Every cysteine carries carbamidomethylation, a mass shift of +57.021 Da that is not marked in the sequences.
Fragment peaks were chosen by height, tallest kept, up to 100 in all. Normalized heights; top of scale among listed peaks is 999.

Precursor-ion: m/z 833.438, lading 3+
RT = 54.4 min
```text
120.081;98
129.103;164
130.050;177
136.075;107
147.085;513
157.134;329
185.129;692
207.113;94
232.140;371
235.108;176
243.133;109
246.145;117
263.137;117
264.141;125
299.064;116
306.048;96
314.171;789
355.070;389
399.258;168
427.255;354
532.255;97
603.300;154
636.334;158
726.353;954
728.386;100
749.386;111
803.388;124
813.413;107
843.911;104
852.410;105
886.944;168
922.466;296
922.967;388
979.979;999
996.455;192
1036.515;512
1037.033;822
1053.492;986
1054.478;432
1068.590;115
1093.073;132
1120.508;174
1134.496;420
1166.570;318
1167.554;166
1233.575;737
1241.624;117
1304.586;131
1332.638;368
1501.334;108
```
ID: LAEIIDAFEAGKGDTIKPGPQDGR
Chance of being right: 0.90
Other possibilities: none close
Modified residues: none
Monoisotopic mass: 2497.2813 Da
Matched intensity: 47%
Bond coverage: 10 of 23
Taxon: Brucella abortus
Fragment assignments:
immonium F	120.081
a2	157.134
b2	185.129
y2	232.140
internal EI	243.133
b3	314.171
a4	399.258
b4	427.255
y7	726.353
y16++	813.413
y17++	886.944
y18++	922.466
y18++ iso1	922.967
y19++	979.979
y20++	1036.515
y10	1068.590
y21++	1093.073
y11-NH3	1166.570
Looks chimeric with: LASEFEDRDAVVLGGSTDNEFVK, charge 3, m/z 833.41; its peaks: y5 636.334, y7 852.410, y9 996.455, b11 1233.575, b12 1332.638

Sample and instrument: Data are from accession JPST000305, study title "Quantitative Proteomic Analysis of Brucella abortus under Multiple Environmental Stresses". The biological source of the sample is Brucella abortus. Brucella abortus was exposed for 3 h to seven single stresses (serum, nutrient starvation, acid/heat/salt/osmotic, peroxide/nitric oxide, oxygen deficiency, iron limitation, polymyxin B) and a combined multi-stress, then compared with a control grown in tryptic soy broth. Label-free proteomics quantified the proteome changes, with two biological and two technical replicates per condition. Sample details: strain: 104-M; material: cells. Proteins were subjected to digestion with trypsin. Measurements were performed with Q Exactive as the instrument.